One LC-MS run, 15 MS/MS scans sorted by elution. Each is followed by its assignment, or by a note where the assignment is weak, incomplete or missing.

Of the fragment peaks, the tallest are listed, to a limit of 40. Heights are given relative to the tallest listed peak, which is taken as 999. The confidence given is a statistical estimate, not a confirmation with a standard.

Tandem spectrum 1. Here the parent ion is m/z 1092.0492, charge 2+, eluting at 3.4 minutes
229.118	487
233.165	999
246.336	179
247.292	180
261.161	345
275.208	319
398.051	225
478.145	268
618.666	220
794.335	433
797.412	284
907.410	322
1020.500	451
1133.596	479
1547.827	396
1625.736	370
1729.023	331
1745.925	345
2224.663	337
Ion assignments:
| m/z | ion |
|---|---|
| 275.208 | y2+ |
| 794.335 | y6+ |
| 907.410 | y7+ |
| 1020.500 | y8+ |
| 1133.596 | y9+ |
| 261.161 | b2+ |
| 233.165 | a2+ |
Suggested sequence: FISQC[+57.0215]SLNVILLC[+57.0215]DEDKK with an M+1 precursor (confidence 0.90)

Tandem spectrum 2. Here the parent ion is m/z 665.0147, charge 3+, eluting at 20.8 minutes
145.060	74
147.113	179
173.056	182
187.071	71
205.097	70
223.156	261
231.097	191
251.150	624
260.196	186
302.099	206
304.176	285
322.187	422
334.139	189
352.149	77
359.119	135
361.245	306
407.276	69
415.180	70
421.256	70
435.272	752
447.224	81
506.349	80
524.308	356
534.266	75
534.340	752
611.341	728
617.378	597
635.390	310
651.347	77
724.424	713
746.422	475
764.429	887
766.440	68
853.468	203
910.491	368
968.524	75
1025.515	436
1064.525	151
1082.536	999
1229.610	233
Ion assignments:
| m/z | ion |
|---|---|
| 147.113 | y1+ |
| 260.196 | y2+ |
| 361.245 | y3+ |
| 524.308 | y4+ |
| 611.341 | y5+ |
| 724.424 | y6+ |
| 853.468 | y7+ |
| 910.491 | y8+ |
| 1025.515 | y9+ |
| 1082.536 | y10+ |
| 1229.610 | y11+ |
| 251.150 | b2+ |
| 322.187 | b3+ |
| 435.272 | b4+ |
| 534.340 | b5+ |
| 635.390 | b6+ |
| 764.429 | b7+ |
| 968.524 | b9+ |
| 1064.525 | y10-H2O+ |
| 304.176 | b3-H2O+ |
| 617.378 | b6-H2O+ |
| 746.422 | b7-H2O+ |
| 223.156 | a2+ |
| 407.276 | a4+ |
| 506.349 | a5+ |
| 145.060 | internal GN[+0.9840]-CO |
| 173.056 | internal GN[+0.9840] |
| 187.071 | internal GE |
| 205.097 | internal FG |
| 231.097 | internal TE |
| 302.099 | internal N[+0.9840]GE |
| 334.139 | internal EFG |
| 352.149 | internal SYT |
| 359.119 | internal GN[+0.9840]GE |
| 415.180 | internal N[+0.9840]GEL |
Suggested sequence: HLALVTEFGN[+0.9840]GELSYTLK (confidence 0.99)

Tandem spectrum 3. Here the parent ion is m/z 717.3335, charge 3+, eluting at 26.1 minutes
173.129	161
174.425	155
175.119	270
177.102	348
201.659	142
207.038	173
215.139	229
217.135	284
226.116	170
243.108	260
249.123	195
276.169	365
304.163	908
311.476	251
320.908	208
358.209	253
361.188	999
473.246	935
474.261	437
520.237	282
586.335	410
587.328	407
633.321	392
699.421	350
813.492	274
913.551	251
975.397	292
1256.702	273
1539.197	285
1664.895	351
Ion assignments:
| m/z | ion |
|---|---|
| 175.119 | y1+ |
| 520.237 | y4+ |
| 633.321 | y5+ |
| 304.163 | b2+ |
| 361.188 | b3+ |
| 177.102 | a1+ |
| 276.169 | a2+ |
Suggested sequence: [+57.0215]-FVGLVIDEDNQDDLTDER (confidence 0.40)

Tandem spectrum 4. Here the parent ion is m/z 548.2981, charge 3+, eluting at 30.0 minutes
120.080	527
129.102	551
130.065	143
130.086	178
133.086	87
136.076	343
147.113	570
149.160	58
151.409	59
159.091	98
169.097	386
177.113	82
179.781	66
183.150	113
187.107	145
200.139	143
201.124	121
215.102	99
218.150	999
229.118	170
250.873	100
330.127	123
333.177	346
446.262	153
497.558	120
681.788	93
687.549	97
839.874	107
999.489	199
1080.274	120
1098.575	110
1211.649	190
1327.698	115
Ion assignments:
| m/z | ion |
|---|---|
| 147.113 | y1+ |
| 218.150 | y2+ |
| 333.177 | y3+ |
| 446.262 | y4+ |
| 215.102 | b2+ |
| 330.127 | b3+ |
| 999.489 | b8+ |
| 129.102 | y1-H2O+ |
| 130.086 | y1-NH3+ |
| 200.139 | y2-H2O+ |
| 201.124 | y2-NH3+ |
| 187.107 | a2+ |
| 229.118 | internal DI |
| 159.091 | immonium W |
Suggested sequence: VN[+0.9840]DIVRDWVVLDAK (confidence 0.98)

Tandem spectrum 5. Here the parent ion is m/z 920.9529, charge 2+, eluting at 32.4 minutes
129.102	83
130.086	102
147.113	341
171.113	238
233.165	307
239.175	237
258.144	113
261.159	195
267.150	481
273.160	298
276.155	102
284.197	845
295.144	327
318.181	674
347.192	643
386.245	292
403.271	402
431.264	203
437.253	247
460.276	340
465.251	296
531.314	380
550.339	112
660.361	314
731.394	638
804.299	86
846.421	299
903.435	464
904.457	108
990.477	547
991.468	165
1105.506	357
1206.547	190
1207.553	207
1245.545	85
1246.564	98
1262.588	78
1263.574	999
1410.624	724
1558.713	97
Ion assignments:
| m/z | ion |
|---|---|
| 147.113 | y1+ |
| 276.155 | y2+ |
| 347.192 | y3+ |
| 460.276 | y4+ |
| 531.314 | y5+ |
| 660.361 | y6+ |
| 731.394 | y7+ |
| 846.421 | y8+ |
| 903.435 | y9+ |
| 990.477 | y10+ |
| 1105.506 | y11+ |
| 1206.547 | y12+ |
| 1263.574 | y13+ |
| 171.113 | b2+ |
| 284.197 | b3+ |
| 431.264 | b4+ |
| 129.102 | y1-H2O+ |
| 130.086 | y1-NH3+ |
| 258.144 | y2-H2O+ |
| 403.271 | a4+ |
| 233.165 | internal IF-CO |
| 261.159 | internal IF |
| 267.150 | internal FF-CO |
| 295.144 | internal FF |
| 318.181 | internal GIF |
| 465.251 | internal GIFF |
| 991.468 | y10+ isotope |
| 1207.553 | y12+ isotope |
Suggested sequence: IGIFFGTDSGN[+0.9840]AEAIAEK (confidence 0.99)

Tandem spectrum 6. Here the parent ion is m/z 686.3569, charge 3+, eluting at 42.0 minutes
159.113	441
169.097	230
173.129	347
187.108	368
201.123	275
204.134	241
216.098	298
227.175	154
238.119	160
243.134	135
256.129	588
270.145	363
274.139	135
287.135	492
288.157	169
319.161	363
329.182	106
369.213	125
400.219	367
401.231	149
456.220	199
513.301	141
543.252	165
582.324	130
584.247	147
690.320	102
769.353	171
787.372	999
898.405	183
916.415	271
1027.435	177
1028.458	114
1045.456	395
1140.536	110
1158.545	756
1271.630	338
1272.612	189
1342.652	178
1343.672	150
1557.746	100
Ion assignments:
| m/z | ion |
|---|---|
| 204.134 | y2+ |
| 319.161 | y3+ |
| 456.220 | y4+ |
| 543.252 | y5+ |
| 690.320 | y6+ |
| 787.372 | y7+ |
| 916.415 | y8+ |
| 1045.456 | y9+ |
| 1158.545 | y10+ |
| 1271.630 | y11+ |
| 1342.652 | y12+ |
| 1557.746 | y14+ |
| 187.108 | b2+ |
| 274.139 | b3+ |
| 898.405 | y8-H2O+ |
| 1140.536 | y10-H2O+ |
| 169.097 | b2-H2O+ |
| 256.129 | b3-H2O+ |
| 369.213 | b4-H2O+ |
| 159.113 | a2+ |
| 173.129 | internal SL-CO |
| 201.123 | internal SL |
| 216.098 | internal SQ |
| 227.175 | internal LL |
| 243.134 | internal LE |
| 270.145 | internal SSL-H2O |
| 287.135 | internal SQA |
| 288.157 | internal SSL |
| 329.182 | internal LSQ |
| 400.219 | internal LSQA |
| 584.247 | internal PFSHN[+0.9840] |
| 1343.672 | y12+ isotope |
Suggested sequence: VSSLLSQAILEEPFSHN[+0.9840]GK (confidence 0.99)

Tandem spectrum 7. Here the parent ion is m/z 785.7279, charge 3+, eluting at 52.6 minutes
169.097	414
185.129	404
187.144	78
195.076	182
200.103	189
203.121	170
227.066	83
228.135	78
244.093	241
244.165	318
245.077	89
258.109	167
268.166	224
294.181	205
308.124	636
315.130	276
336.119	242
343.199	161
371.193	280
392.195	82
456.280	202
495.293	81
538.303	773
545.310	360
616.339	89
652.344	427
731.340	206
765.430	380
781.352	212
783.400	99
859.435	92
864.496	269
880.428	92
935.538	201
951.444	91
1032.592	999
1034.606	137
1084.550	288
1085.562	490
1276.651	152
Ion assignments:
| m/z | ion |
|---|---|
| 294.181 | y2+ |
| 538.303 | y4+ |
| 652.344 | y5+ |
| 765.430 | y6+ |
| 864.496 | y7+ |
| 935.538 | y8+ |
| 1032.592 | y9+ |
| 1276.651 | y11+ |
| 336.119 | b2+ |
| 781.352 | b6+ |
| 880.428 | b7+ |
| 308.124 | a2+ |
| 169.097 | internal PA |
| 200.103 | internal AQ |
| 227.066 | internal DE-H2O |
| 228.135 | internal LN |
| 244.093 | internal QD |
| 245.077 | internal DE |
| 268.166 | internal PAV |
| 315.130 | internal AQD |
| 392.195 | internal PFF |
| 495.293 | internal PAVLN |
Suggested sequence: [+57.0215]-DYKPYGVAQDEPAVLNPFFK (confidence 0.60) or D[+57.0215]YKPYGVAQDEPAVLNPFFK (confidence 0.10)

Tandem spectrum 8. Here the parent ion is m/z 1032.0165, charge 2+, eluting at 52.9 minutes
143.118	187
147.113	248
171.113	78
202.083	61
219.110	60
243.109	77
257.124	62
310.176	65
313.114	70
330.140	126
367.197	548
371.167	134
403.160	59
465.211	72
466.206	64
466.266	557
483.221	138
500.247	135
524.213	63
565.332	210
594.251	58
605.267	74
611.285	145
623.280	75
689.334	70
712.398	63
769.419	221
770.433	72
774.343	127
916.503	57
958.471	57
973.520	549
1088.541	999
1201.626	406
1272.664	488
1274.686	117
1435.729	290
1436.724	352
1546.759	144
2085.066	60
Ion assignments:
| m/z | ion |
|---|---|
| 147.113 | y1+ |
| 310.176 | y2+ |
| 367.197 | y3+ |
| 466.266 | y4+ |
| 565.332 | y5+ |
| 712.398 | y6+ |
| 769.419 | y7+ |
| 973.520 | y9+ |
| 1088.541 | y10+ |
| 1201.626 | y11+ |
| 1272.664 | y12+ |
| 1435.729 | y13+ |
| 171.113 | b2+ |
| 500.247 | b5+ |
| 1546.759 | y14-NH3+ |
| 483.221 | b5-NH3+ |
| 774.343 | b7-NH3+ |
| 958.471 | b9-NH3+ |
| 143.118 | a2+ |
| 202.083 | internal SN |
| 243.109 | internal NQ |
| 257.124 | internal QQ |
| 330.140 | internal SNQ |
| 371.167 | internal NQQ |
| 770.433 | y7+ isotope |
| 1436.724 | y13+ isotope |
Suggested sequence: GLSNQQYAIN[+0.9840]GFGFVVGYK (confidence 0.99)

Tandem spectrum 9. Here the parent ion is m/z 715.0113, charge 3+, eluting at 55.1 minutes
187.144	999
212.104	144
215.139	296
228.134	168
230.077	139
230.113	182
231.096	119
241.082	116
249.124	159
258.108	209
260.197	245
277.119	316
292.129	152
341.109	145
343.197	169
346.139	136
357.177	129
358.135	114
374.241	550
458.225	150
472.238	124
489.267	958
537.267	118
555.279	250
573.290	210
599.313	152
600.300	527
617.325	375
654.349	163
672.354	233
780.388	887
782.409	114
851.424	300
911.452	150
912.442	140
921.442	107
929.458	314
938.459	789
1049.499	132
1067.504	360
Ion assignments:
| m/z | ion |
|---|---|
| 260.197 | y2+ |
| 374.241 | y3+ |
| 489.267 | y4+ |
| 617.325 | y5+ |
| 780.388 | y6+ |
| 851.424 | y7+ |
| 938.459 | y8+ |
| 1067.504 | y9+ |
| 215.139 | b2+ |
| 343.197 | b3+ |
| 573.290 | b5+ |
| 672.354 | b6+ |
| 929.458 | b8+ |
| 472.238 | y4-NH3+ |
| 600.300 | y5-NH3+ |
| 1049.499 | y9-H2O+ |
| 555.279 | b5-H2O+ |
| 654.349 | b6-H2O+ |
| 782.409 | b7-H2O+ |
| 911.452 | b8-H2O+ |
| 187.144 | a2+ |
| 212.104 | internal QT-H2O |
| 228.134 | internal VQ |
| 230.077 | internal N[+0.9840]N |
| 230.113 | internal QT |
| 231.096 | internal TE |
| 249.124 | internal EF-CO |
| 258.108 | internal QE |
| 277.119 | internal EF |
| 292.129 | internal YQ |
| 357.177 | internal EVQ |
| 358.135 | internal QN[+0.9840]N |
| 458.225 | internal QTEV |
| 912.442 | b8-H2O+ isotope |
Suggested sequence: TLQTEVQEFESAYQN[+0.9840]NLK (confidence 0.80) or TLQTEVQEFESAYQNN[+0.9840]LK (confidence 0.15)

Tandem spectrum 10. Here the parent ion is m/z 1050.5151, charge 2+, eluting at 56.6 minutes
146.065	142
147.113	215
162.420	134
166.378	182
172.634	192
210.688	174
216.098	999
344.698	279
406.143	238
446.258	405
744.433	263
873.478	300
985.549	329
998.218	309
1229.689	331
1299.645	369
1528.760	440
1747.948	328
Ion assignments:
| m/z | ion |
|---|---|
| 147.113 | y1+ |
| 446.258 | y4+ |
| 744.433 | y7+ |
| 985.549 | y9+ |
| 1299.645 | y12+ |
| 1528.760 | y14+ |
| 216.098 | b2+ |
Suggested sequence: TNLNENDANEIQNAIN[+0.9840]ALK (confidence 0.75) or TNLNENDANEIQN[+0.9840]AINALK (confidence 0.10)

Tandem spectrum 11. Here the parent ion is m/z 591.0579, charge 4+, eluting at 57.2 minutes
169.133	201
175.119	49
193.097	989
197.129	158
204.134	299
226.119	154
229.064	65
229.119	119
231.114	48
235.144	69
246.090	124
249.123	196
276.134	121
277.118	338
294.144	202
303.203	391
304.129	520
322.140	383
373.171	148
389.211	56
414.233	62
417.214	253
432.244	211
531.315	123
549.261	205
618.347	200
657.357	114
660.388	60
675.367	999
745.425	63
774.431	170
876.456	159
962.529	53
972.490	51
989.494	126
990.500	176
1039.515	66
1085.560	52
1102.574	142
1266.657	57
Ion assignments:
| m/z | ion |
|---|---|
| 204.134 | y2+ |
| 303.203 | y3+ |
| 432.244 | y4+ |
| 531.315 | y5+ |
| 618.347 | y6+ |
| 675.367 | y7+ |
| 774.431 | y8+ |
| 1266.657 | y12+ |
| 322.140 | b2+ |
| 549.261 | b4+ |
| 414.233 | y4-H2O+ |
| 657.357 | y7-H2O+ |
| 304.129 | b2-H2O+ |
| 417.214 | b3-H2O+ |
| 193.097 | a1+ |
| 294.144 | a2+ |
| 229.119 | internal VE |
| 373.171 | internal GSVE |
Suggested sequence: [+57.0215]-YTINPAIAHGISEYVGSVEVGK (confidence 0.40)

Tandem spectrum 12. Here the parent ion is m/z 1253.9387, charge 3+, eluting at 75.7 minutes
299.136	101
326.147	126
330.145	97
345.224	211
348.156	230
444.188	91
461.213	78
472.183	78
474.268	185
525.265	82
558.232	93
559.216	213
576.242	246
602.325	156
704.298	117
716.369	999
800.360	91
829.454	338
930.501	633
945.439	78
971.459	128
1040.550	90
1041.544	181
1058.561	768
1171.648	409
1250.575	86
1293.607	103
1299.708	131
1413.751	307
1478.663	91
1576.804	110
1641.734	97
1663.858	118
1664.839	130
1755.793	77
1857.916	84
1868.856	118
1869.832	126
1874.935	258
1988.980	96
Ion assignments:
| m/z | ion |
|---|---|
| 345.224 | y3+ |
| 474.268 | y4+ |
| 602.325 | y5+ |
| 716.369 | y6+ |
| 829.454 | y7+ |
| 930.501 | y8+ |
| 1058.561 | y9+ |
| 1171.648 | y10+ |
| 1299.708 | y11+ |
| 1413.751 | y12+ |
| 1576.804 | y13+ |
| 1663.858 | y14+ |
| 326.147 | b3+ |
| 576.242 | b5+ |
| 971.459 | b9+ |
| 1040.550 | y9-H2O+ |
| 1041.544 | y9-NH3+ |
| 472.183 | b4-NH3+ |
| 558.232 | b5-H2O+ |
| 559.216 | b5-NH3+ |
| 330.145 | internal QNS |
| 348.156 | internal PYS |
| 444.188 | internal NQNS |
| 1664.839 | y14+ isotope |
Suggested sequence: NNPYSPQGIDTNYYLNQNSYNQIQTINQELGR (confidence 0.90)

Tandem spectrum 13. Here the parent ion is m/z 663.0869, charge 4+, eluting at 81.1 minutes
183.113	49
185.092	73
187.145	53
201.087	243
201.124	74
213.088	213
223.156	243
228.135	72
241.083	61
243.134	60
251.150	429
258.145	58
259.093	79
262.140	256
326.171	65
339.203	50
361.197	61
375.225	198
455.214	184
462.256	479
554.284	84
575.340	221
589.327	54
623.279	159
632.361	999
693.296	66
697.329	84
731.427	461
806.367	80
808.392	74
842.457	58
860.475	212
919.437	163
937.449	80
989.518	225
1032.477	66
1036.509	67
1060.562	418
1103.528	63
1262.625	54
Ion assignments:
| m/z | ion |
|---|---|
| 262.140 | y2+ |
| 375.225 | y3+ |
| 462.256 | y4+ |
| 575.340 | y5+ |
| 632.361 | y6+ |
| 731.427 | y7+ |
| 860.475 | y8+ |
| 989.518 | y9+ |
| 1060.562 | y10+ |
| 251.150 | b2+ |
| 623.279 | b5+ |
| 808.392 | b7+ |
| 937.449 | b8+ |
| 554.284 | b15+++ |
| 842.457 | y8-H2O+ |
| 361.197 | b3-H2O+ |
| 919.437 | b8-H2O+ |
| 223.156 | a2+ |
| 183.113 | internal LS-H2O |
| 185.092 | internal PD-CO |
| 201.087 | internal AE |
| 201.124 | internal LS |
| 213.088 | internal PD |
| 241.083 | internal EE-H2O |
| 243.134 | internal LE |
| 258.145 | internal KE |
| 259.093 | internal EE |
| 326.171 | internal PDL |
| 455.214 | internal EPDL |
Suggested sequence: HIQEN[+0.9840]GKEPDLEVVAEEVGLSLDK (confidence 0.95)

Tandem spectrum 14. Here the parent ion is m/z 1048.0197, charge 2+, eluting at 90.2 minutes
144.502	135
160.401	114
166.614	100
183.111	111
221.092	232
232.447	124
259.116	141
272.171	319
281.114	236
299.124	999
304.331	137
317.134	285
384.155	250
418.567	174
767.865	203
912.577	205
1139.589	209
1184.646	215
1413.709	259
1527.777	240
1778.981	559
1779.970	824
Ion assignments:
| m/z | ion |
|---|---|
| 272.171 | y2+ |
| 221.092 | b2+ |
| 384.155 | b3+ |
Suggested sequence: YGYLALNDALEDELIEPR with an M+1 precursor (confidence 0.60) or YGYLALN[+0.9840]DALEDELIEPR (confidence 0.30)

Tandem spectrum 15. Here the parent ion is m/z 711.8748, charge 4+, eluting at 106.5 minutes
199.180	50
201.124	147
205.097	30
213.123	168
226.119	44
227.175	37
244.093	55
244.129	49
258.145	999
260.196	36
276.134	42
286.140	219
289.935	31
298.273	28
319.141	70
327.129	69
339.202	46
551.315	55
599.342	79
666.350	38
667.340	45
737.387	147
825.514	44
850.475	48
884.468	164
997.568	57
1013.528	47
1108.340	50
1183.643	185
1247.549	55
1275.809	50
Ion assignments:
| m/z | ion |
|---|---|
| 260.196 | y2+ |
| 551.315 | y4+ |
| 666.350 | y5+ |
| 737.387 | y6+ |
| 850.475 | y7+ |
| 1013.528 | y8+ |
| 1183.643 | y10+ |
| 286.140 | b2+ |
| 884.468 | b7+ |
| 997.568 | b8+ |
| 258.145 | a2+ |
| 199.180 | internal IL-CO |
| 227.175 | internal IL |
| 244.093 | internal NE |
| 244.129 | internal DK |
Suggested sequence: [+57.0215]-DILDKIELIGNENHGLYLADQYIK (confidence 0.35)

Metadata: Sample details: organism: Helicobacter pylori. Digestion was done with trypsin.